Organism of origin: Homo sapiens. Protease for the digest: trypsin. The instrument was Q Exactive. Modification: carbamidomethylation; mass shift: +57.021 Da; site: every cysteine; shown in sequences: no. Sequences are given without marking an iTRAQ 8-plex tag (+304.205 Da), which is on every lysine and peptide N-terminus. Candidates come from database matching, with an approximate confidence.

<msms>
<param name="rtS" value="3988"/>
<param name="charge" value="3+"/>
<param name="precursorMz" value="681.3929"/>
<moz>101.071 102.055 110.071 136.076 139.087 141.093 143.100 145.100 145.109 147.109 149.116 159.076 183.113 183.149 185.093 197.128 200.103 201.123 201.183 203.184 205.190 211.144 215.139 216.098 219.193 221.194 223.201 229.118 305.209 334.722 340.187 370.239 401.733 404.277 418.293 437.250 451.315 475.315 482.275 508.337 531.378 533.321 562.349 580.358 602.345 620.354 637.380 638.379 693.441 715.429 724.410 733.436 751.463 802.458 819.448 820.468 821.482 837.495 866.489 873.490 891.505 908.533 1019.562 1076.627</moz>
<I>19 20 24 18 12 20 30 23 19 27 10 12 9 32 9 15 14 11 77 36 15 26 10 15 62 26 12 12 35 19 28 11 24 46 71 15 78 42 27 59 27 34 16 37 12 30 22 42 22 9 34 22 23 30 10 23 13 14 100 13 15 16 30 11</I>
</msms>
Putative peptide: VAYLDPLELSEGK
Confidence in the match: 99%
Matched intensity: 37%; Bond coverage: 11 of 12; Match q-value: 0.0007; Residues the ladder does not order: P6-L7
Assigned peaks: y1 = 451.315 | y2 = 508.337 | y3 = 637.380 | y4 = 724.410 | y5 = 837.495 | b1 = 404.277 | b2 = 475.315 | b3 = 638.379 | b4 = 751.463 | b5 = 866.489 | b7 = 1076.627 | y3-NH3 = 620.354 | y5-NH3 = 820.468 | PLE internal = 340.187 | imm(E) = 102.055 | imm(Y) = 136.076 | tag ion = 305.209